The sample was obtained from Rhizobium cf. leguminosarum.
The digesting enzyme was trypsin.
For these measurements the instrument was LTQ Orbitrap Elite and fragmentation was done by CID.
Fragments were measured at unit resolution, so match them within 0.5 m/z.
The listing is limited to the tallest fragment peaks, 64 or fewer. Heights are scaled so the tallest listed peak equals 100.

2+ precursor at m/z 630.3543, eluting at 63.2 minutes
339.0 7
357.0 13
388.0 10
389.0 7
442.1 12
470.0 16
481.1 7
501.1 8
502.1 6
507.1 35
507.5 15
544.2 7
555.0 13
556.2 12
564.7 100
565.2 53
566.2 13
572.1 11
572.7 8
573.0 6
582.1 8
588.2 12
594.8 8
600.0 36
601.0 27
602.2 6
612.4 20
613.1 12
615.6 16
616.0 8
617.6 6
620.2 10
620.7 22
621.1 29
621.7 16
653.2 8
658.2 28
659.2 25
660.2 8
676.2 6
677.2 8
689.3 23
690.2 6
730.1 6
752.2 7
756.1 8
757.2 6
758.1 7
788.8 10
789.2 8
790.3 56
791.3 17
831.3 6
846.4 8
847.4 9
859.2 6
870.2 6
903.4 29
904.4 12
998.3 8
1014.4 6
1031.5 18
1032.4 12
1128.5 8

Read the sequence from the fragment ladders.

The 2+ precursor at m/z 630.3543 corresponds to a neutral mass of 1258.694 Da.

y fragments, read from the C-terminus, starting with one water and one proton (19.018):
y? 388.0: +369.0 = unidentified residues
y? 501.1: +113.1 = L/I
y? 588.2: +87.1 = S
y? 689.3: +101.1 = T
y? 790.3: +101.0 = T
y? 903.4: +113.1 = L/I
y? 1031.5: +128.1 = K/Q
y? 1128.5: +97.0 = P
The gap from the last y ion to the whole peptide (MH+) is 131.2, which corresponds to M

b series | from N-terminus | start H+ (1.007):
b? 357.0: +356.0 = unidentified residues
b? 470.0: +113.0 = L/I

Together the steps give MP(K/Q)LTTSL[gap 369.0], with each open stretch written as its mass. Read L as L or I.

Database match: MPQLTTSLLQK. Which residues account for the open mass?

Gap 369.0 -> LQK (369.238)
Peptide mass: 1258.696 Da (calculated).

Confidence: 99%
Annotated peaks: {"b3-H2O": 339.0, "b3": 357.0, "y3": 388.0, "a4": 442.1, "b4": 470.0, "y4": 501.1, "y10 2+": 564.7, "y5": 588.2, "parent-H2O 2+": 621.1, "y6": 689.3, "y6 isotope": 690.2, "y7": 790.3, "y7 isotope": 791.3, "y8": 903.4, "y8 isotope": 904.4, "y9-NH3": 1014.4, "y9": 1031.5, "y9 isotope": 1032.4, "y10": 1128.5}